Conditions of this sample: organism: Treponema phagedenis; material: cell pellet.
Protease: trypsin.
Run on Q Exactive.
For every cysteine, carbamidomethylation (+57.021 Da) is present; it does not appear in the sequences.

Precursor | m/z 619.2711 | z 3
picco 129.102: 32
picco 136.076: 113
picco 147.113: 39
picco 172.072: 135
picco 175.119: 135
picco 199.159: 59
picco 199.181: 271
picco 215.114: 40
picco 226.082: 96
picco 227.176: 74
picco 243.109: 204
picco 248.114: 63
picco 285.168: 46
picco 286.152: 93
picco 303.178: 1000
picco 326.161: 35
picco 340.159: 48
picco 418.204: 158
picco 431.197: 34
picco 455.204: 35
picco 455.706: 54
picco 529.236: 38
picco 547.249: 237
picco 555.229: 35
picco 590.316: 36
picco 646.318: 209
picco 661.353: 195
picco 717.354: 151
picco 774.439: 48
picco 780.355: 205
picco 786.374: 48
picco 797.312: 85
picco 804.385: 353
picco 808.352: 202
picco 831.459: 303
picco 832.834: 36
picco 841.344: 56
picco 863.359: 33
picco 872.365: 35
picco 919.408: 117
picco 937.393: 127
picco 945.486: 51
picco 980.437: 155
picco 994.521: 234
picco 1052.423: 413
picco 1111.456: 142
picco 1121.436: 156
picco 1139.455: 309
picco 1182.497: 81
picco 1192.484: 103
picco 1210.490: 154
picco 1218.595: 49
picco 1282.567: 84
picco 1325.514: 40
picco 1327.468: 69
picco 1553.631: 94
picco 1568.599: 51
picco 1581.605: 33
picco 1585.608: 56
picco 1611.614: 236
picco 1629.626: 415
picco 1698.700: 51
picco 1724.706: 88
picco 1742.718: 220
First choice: ILANTQEEDSAVEDQR and a calcium ion in place of two protons (+37.947 Da), position not fixed by the fragments
Confidence: 90%
Fragment annotation: [(175.119, "y1"), (199.181, "a2"), (227.176, "b2"), (285.168, "y2-18"), (286.152, "y2-17"), (303.178, "y2"), (418.204, "y3"), (529.236, "y4-18"), (547.249, "y4"), (646.318, "y5"), (717.354, "y6"), (780.355, "a7"), (786.374, "y7-18"), (804.385, "y7"), (808.352, "b7"), (919.408, "y8"), (937.393, "b8"), (1052.423, "b9"), (1111.456, "a10"), (1121.436, "b10-18"), (1139.455, "b10"), (1182.497, "a11"), (1192.484, "b11-18"), (1210.490, "b11"), (1553.631, "b14"), (1611.614, "y14-18"), (1629.626, "y14"), (1724.706, "y15-18"), (1742.718, "y15")]